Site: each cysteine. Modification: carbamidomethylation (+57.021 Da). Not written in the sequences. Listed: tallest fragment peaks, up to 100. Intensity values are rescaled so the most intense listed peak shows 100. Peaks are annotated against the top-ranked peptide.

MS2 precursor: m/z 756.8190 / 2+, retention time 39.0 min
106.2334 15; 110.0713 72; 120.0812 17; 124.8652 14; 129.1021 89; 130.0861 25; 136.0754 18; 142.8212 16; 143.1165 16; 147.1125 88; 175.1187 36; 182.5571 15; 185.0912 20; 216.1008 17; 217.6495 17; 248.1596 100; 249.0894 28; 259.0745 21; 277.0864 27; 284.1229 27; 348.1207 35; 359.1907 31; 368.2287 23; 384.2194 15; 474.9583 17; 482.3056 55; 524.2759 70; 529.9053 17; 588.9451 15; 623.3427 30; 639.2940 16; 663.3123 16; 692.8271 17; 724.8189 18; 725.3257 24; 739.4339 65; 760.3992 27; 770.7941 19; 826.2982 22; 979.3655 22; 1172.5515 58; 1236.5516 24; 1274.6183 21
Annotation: 147.1125 (y_1 +K), 248.1596 (y_2 +T), 524.2759 (y_4 +FE), 623.3427 (y_5 +V), 760.3992 (y_6 +H), 1236.5516 (y_10), 277.0864 (b_2 +M(+15.99)E), 348.1207 (b_3 +A), 129.1021 (y_1-H2O), 130.0861 (y_1-NH3), 359.1907 (y_3-H2O), 1172.5515 (y_10-CH4SO), 259.0745 (b_2-H2O), 284.1229 (b_3-CH4SO), 826.2982 (b_7-CH4SO), 249.0894 (a_2), 724.8189 (parent-CH4SO²⁺), 110.0713 (imm. H), 120.0812 (imm. F), 725.3257 (parent-CH4SO²⁺ M+1)
Peptide call: M(+15.99)EAEM(+15.99)EHVFETK
Estimated probability: 0.99
Modifications: oxidation on M1 and oxidation on M5 | Mass error: -2.5 ppm | Share of listed intensity explained: 62% | Bond coverage: 7 of 11 | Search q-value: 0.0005 | Source protein: SEPT7 (MEDL_45425, A0A8S3TVI5) | Species: Mytilus edulis | Observed mass: 1511.623 Da

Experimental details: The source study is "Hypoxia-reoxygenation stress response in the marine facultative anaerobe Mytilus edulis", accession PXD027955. Biological source: Mytilus edulis. The proteins had been digested by trypsin. Spectra from Q Exactive.